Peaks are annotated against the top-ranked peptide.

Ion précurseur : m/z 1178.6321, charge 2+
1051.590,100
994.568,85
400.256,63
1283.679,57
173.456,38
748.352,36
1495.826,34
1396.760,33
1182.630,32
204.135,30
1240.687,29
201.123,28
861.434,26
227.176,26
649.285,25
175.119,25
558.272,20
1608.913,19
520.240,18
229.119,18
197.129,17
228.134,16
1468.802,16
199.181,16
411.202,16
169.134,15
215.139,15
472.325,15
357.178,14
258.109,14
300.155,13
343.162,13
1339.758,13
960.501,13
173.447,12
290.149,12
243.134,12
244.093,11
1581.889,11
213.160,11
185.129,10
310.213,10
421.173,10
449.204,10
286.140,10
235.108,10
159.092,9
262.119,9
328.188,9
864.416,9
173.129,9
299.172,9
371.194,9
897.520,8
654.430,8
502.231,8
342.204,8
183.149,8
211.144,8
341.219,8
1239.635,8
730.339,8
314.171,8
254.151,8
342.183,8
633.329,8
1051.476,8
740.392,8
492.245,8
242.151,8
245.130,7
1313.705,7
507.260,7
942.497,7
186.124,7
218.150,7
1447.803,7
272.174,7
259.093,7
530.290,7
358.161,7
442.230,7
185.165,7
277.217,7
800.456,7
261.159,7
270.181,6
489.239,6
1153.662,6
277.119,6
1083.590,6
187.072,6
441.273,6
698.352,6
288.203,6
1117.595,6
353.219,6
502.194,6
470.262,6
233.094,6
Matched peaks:
175.119,y1 +R
288.203,y2 +L
472.325,y4 +AI
800.456,y7 +QAE
897.520,y8 +P
994.568,y9 +P
1051.590,y10 +G
1182.630,y11 +M
1283.679,y12 +T
1396.760,y13 +I
1495.826,y14 +V
1608.913,y15 +I
229.119,b2 +DL
449.204,b4 +YG
520.240,b5 +A
649.285,b6 +E
748.352,b7 +V
861.434,b8 +I
960.501,b9 +V
502.231,b5-H2O
730.339,b7-H2O
942.497,b9-H2O
201.123,a2
492.245,a5
185.129,int AI
185.165,int VI-CO
197.129,int IT-H2O
199.181,int IL-CO
213.160,int VI
215.139,int IT
227.176,int IL
233.094,int TM
258.109,int GAE
300.155,int AEV
314.171,int EAI
342.204,int EVI
357.178,int GAEV
421.173,int YGAE
441.273,int EVIV
Ranking:
- DLYGAEVIVITMGPPQAEAILR 0.99
Modified residues: none
Theoretical neutral mass: 2355.2508 Da
Precursor mass error: -0.5 ppm
Share of listed intensity explained: 55%
Cleavages seen: 16 of 21
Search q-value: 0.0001
Protein match: Electron transfer flavoprotein domain protein (etfB, D5RDU8)
Location: 50-71
Observed mass: 2355.250 Da
Order not shown by the fragments: D1-L2, Y3-G4, Q16-E18, A19-I20

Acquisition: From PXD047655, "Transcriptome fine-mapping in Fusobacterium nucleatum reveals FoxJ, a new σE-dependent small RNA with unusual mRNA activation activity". Source species: Fusobacterium nucleatum subsp. nucleatum ATCC 23726. Experimental condition: strain: ATCC 23726; material: cells; genome: NZ_CP028109.1. The digest was prepared with trypsin. Data were collected with HCD fragmentation on Orbitrap Fusion.